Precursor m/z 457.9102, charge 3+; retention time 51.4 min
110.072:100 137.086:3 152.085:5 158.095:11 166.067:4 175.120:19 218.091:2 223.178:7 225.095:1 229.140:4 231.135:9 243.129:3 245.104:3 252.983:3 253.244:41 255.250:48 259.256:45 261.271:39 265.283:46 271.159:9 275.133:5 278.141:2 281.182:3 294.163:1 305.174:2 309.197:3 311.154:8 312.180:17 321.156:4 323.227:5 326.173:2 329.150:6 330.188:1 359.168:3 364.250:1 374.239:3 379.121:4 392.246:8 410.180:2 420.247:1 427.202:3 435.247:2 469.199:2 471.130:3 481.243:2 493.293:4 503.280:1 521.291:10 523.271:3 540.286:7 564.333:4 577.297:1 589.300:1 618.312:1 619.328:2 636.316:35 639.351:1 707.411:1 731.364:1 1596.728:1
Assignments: 175.120 is y1; 312.180 is y2; 427.202 is y3; 540.286 is y4; 392.246 is b1; 521.291 is b2; 636.316 is b3; 158.095 is y1-NH3; 410.180 is y3-NH3; 523.271 is y4-NH3; 619.328 is y5-H2O; 503.280 is b2-H2O; 618.312 is b3-H2O; 364.250 is a1; 493.293 is a2; 326.173 is int. PLD; 110.072 is imm. H
Shortlist:
1. [+304.2071]-SEDVPLDHR, confident, 99%
Modified residues: a TMTpro tag on the N-terminus | Formula: C52[13C]7H95N15[15N]2O20 | Matched intensity: 40% | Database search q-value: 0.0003 | Source protein: Vigilin (Hdlbp, G3H4V0) | Organism: Cricetulus griseus | Neutral mass: 1370.709 Da

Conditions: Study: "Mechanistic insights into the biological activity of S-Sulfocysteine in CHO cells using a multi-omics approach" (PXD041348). Material from Cricetulus griseus was analysed. Proteins were subjected to digestion with trypsin. Measurements were performed with timsTOF Pro as the instrument.